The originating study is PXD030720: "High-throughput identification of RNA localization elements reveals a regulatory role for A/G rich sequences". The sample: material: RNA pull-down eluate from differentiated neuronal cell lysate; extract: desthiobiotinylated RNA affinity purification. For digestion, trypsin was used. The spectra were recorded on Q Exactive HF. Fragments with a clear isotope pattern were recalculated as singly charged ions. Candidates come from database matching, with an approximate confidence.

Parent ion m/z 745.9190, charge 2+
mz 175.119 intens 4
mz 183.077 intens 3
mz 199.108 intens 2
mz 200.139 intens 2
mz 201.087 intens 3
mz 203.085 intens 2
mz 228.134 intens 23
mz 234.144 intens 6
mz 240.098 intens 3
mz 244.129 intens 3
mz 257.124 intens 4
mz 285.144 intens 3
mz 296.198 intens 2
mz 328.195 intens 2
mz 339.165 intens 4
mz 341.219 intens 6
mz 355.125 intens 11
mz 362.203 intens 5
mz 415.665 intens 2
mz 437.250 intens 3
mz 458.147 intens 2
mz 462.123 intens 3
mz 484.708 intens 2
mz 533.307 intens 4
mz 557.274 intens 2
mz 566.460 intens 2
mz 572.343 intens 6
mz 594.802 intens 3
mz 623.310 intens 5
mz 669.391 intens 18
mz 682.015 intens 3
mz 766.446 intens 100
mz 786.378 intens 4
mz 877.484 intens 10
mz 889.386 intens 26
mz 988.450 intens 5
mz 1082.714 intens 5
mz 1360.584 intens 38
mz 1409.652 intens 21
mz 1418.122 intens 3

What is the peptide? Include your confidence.
- INLQQQPPPLQSK (almost certain, 99%)

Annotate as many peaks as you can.
766.446 -> y7 | 228.134 -> b2 | 669.391 -> y6 | 877.484 -> y8-NH3 | 341.219 -> b3 | 572.343 -> y5 | 234.144 -> y2 | 362.203 -> y3 | 257.124 -> QQ internal | 533.307 -> PPPLQ internal | 200.139 -> a2

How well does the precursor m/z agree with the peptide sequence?
m/z (calc) = 745.9199; error = -1.2 ppm.

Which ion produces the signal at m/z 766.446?
m/z 766.446 is y7: the last 7 residues (PPPLQSK), charge 1+.